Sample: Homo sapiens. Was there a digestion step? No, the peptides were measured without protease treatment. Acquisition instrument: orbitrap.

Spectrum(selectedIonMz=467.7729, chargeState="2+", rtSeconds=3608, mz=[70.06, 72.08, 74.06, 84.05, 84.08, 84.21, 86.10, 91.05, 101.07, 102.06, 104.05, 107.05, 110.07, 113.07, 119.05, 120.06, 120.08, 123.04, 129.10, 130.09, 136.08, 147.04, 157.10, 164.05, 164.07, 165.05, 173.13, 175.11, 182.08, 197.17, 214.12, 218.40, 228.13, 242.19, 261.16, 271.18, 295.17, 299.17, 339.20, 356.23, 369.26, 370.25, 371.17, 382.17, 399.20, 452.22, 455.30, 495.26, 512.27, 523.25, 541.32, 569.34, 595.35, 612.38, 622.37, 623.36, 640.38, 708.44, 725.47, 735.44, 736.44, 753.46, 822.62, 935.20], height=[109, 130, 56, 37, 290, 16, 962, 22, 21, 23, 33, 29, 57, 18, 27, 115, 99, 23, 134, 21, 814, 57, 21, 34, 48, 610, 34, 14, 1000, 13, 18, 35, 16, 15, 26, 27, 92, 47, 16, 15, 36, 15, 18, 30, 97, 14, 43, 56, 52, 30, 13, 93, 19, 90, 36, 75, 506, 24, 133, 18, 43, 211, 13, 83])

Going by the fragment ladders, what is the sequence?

The precursor, m/z 467.7729 with charge state 2+, has neutral mass 933.531 Da.

b series, N-terminal end first, starting from the mass of a proton (1.007):
b2 242.19: +241.18 = a gap that may be K + L/I (this step gives no order)
b3 356.23: +114.04 = N
b4 455.30: +99.07 = V
b ion 569.34: +114.04 = a gap consistent with N, or G + G
b ion 640.38: +71.04 = A
b ion 753.46: +113.08 = L/I
Going from the last b ion to the whole peptide (MH+ minus water): 163.07 = Y

That gives {241.18}NV{114.04}ALY; these steps do not settle the rest. L = Leu or Ile.

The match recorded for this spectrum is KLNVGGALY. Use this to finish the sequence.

The gap of 241.18 is KL, calculated 241.179.
The gap of 114.04 is GG, calculated 114.043.
The whole peptide comes to 933.528 Da, against 933.531 measured.

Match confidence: confident, 99%
Fragment ions: imm(V) at 72.08 | imm(K-NH3) at 84.08 | imm(L/I) at 86.10 | int. VG-CO at 129.10 | imm(Y) at 136.08 | int. VG at 157.10 | y1-H2O at 164.07 | y1 at 182.08 | int. NV at 214.12 | int. LN at 228.13 | b2 at 242.19 | y2 at 295.17 | int. GGAL at 299.17 | b3-NH3 at 339.20 | b3 at 356.23 | b4 at 455.30 | b6 at 569.34 | a7 at 612.38 | b7-H2O at 622.37 | b7-NH3 at 623.36 | b7 at 640.38 | a8 at 725.47 | b8-NH3 at 736.44 | b8 at 753.46